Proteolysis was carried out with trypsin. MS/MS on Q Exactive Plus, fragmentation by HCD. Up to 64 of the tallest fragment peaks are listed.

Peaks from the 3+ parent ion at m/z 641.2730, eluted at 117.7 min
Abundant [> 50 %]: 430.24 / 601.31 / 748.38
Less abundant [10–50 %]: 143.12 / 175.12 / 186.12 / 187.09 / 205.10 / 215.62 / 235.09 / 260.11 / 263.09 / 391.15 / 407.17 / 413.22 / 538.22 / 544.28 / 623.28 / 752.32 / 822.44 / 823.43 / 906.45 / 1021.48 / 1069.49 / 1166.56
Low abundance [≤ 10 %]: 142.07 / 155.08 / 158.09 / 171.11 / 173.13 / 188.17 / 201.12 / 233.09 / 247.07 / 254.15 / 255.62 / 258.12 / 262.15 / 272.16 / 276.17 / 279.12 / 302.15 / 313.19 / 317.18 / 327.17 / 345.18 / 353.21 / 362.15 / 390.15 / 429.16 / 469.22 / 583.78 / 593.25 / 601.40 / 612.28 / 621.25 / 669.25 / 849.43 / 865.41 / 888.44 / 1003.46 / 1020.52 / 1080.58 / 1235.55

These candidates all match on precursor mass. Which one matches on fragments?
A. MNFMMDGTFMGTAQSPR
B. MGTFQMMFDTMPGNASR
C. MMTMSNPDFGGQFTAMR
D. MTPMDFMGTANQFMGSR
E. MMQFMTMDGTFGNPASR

The answer is E, MMQFMTMDGTFGNPASR.

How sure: confident, 99%
Annotation: 601.31 (y6) | 430.24 (y4) | 748.38 (y7) | 544.28 (y5) | 235.09 (a2) | 391.15 (b3) | 215.62 (y4++) | 175.12 (y1) | 263.09 (b2) | 906.45 (y9) | 1021.48 (y10) | 260.11 (internal MQ) | 538.22 (b4) | 413.22 (y4-NH3) | 205.10 (internal FG) | 888.44 (y9-H2O) | 669.25 (b5) | 849.43 (y8) | 233.09 (internal MT) | 1235.55 (y12-H2O) | 1003.46 (y10-H2O) | 279.12 (internal FM) | 262.15 (y2) | 247.07 (internal MD) | 158.09 (y1-NH3)
Likely interfering peptide: GITVNVVAPGFIETDMTR (3+, m/z 640.67): 171.11 (b2) | 272.16 (b3) | 276.17 (y2) | 623.28 (y5) | 865.41 (y7) | 1069.49 (y9) | 1166.56 (y10)